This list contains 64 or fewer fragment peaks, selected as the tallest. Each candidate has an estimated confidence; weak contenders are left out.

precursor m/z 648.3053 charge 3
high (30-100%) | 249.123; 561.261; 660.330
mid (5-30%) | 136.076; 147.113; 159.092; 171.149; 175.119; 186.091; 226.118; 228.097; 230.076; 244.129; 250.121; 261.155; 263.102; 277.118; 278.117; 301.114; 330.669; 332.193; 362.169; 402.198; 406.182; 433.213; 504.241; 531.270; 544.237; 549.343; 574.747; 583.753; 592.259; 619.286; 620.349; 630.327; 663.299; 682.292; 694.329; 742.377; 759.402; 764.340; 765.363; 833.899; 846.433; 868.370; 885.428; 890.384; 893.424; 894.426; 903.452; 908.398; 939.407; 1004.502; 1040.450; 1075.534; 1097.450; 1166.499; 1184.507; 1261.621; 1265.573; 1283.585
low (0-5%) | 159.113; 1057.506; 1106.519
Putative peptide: FEGPNHWATGSVVGGDANK
Assignment confidence: high
Modified residues: none
Calculated mass: 1941.8969 Da
Share of listed intensity explained: 68%
Bond coverage: 13 of 18
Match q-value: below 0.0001
Neutral mass: 1941.894 Da
Residues the ladder does not order: F1-E2, G3-H6, G15-D16
Ion assignments:
147.113  y1+
159.092  Imm-W
230.076  internal GGD
244.129  y2-NH3+
249.123  a2+
261.155  y2+
277.118  b2+
301.114  internal DAN
330.669  y7++
332.193  y3+
406.182  internal GPNH
504.241  y5+
544.237  y6-NH3+
561.261  y6+
583.753  b11-H2O++
660.330  y7+
682.292  b6+
742.377  y8-NH3+
759.402  y8+
833.899  y17++
846.433  y9+
868.370  b7+
890.384  b18-NH3++
903.452  y10+
939.407  b8+
1004.502  y11+
1040.450  b9+
1075.534  y12+
1166.499  b11-H2O+
1184.507  b11+
1261.621  y13+
1265.573  b12-H2O+
1283.585  b12+

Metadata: Sample: Maribacter sp. MAR_2009_72. Conditions of this sample: strain: MAR_2009_72 (DSM 29384); material: cells; medium: HaHa_100V with 0.3 g/L casamino acids; treatment: galactose; dose: 2 g/L; time: harvest at OD600 0.25. Digested with trypsin. Measured on Q Exactive HF (HCD).